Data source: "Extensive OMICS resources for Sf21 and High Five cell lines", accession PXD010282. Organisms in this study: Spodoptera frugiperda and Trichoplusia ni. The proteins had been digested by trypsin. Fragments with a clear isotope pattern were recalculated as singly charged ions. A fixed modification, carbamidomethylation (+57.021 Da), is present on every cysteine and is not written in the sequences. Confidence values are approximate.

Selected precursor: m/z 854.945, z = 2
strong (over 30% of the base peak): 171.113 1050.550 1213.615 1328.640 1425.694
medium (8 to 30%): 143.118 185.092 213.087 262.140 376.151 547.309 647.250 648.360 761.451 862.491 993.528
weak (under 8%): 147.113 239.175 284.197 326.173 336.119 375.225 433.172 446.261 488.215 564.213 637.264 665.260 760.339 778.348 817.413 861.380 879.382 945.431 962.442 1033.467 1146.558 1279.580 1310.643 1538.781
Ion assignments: 147.113 y1 +K | 262.140 y2 +D | 375.225 y3 +L | 446.261 y4 +A | 547.309 y5 +T | 648.360 y6 +T | 862.491 y8 +TI | 993.528 y9 +M | 1050.550 y10 +G | 1213.615 y11 +Y | 1328.640 y12 +D | 1425.694 y13 +P | 1538.781 y14 +L | 171.113 b2 +AV | 284.197 b3 +L | 1310.643 y12-H2O | 143.118 a2 | 185.092 internal PD-CO | 213.087 internal PD | 326.173 internal LPD | 336.119 internal DYG | 376.151 internal PDY | 433.172 internal PDYG | 564.213 internal PDYGM | 665.260 internal PDYGMT
Proposed peptide: AVLPDYGMTITTALDK
Reliability: 0.99
Lower-ranked matches: none close
Formula: C76H125N17O25S; Calculated monoisotopic mass: 1707.8753 Da; Backbone bonds with an ion: 13 of 15; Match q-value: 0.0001; Organism: Trichoplusia ni; Precursor neutral mass: 1707.875 Da; Order taken from the database: A1-V2, T9-I10